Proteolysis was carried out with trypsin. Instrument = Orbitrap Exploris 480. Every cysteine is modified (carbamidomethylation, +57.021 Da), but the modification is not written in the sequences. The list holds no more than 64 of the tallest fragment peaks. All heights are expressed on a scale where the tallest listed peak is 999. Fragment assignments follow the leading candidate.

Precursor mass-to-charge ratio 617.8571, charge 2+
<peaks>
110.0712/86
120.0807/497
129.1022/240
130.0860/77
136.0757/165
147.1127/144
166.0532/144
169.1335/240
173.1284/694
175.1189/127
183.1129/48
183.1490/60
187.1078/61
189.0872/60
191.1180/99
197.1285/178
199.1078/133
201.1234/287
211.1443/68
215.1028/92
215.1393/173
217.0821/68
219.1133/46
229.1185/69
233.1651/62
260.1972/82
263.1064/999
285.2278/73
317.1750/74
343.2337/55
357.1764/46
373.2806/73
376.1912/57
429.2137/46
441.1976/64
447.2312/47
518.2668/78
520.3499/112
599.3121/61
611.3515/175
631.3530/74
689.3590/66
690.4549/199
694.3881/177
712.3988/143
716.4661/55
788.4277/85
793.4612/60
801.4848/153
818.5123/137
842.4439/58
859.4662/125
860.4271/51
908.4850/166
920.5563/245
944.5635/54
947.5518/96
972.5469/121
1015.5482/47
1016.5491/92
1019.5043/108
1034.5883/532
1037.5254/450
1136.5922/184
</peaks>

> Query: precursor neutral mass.
From (m/z − 1.00728) × 2 we get 1233.700 Da.

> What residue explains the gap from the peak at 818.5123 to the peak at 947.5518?
Observed difference: 129.0395. Matching residue: glutamate (E). Residue mass: 129.0426.

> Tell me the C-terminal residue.
Lysine, symbol K.

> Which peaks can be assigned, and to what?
[(147.1127, "y1"), (260.1972, "y2"), (373.2806, "y3"), (520.3499, "y4"), (690.4549, "y6"), (818.5123, "y7"), (947.5518, "y8"), (1034.5883, "y9"), (201.1234, "b2"), (129.1022, "y1-H2O"), (130.0860, "y1-NH3"), (801.4848, "y7-NH3"), (183.1129, "b2-H2O"), (173.1284, "a2"), (120.0807, "Imm-F")]

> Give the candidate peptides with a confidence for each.
SLSEQGLFLLK (99%)

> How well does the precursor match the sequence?
Error in ppm: +2.2 (calculated m/z 617.8557).